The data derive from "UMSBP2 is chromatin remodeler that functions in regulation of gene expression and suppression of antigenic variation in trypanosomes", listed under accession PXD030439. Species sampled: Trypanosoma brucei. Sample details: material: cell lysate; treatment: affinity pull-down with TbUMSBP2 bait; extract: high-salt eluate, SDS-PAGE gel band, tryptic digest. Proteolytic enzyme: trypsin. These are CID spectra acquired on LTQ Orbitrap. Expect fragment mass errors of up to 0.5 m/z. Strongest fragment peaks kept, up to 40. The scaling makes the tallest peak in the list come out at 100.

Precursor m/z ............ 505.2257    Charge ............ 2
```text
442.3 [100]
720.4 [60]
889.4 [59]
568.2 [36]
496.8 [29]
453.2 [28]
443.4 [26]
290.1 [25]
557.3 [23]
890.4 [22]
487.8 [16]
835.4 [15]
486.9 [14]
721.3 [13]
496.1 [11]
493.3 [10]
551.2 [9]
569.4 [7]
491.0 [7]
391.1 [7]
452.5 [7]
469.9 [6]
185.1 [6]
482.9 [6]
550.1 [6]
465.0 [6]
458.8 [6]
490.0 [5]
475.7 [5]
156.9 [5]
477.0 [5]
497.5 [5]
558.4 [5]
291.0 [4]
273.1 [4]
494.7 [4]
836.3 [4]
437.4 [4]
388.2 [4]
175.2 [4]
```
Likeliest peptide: C[+71.0371]DYDPAVR, favoured
Neutral mass: 1008.437 Da
Identified fragments: {"175.2": "y1", "442.3": "y4", "557.3": "y5", "720.4": "y6", "290.1": "b2", "453.2": "b3", "568.2": "b4", "551.2": "b4-NH3", "835.4": "b7 or y7", "496.1": "precursor-H2O^2", "443.4": "y4 13C", "558.4": "y5 13C", "569.4": "b4 13C", "721.3": "y6 13C"}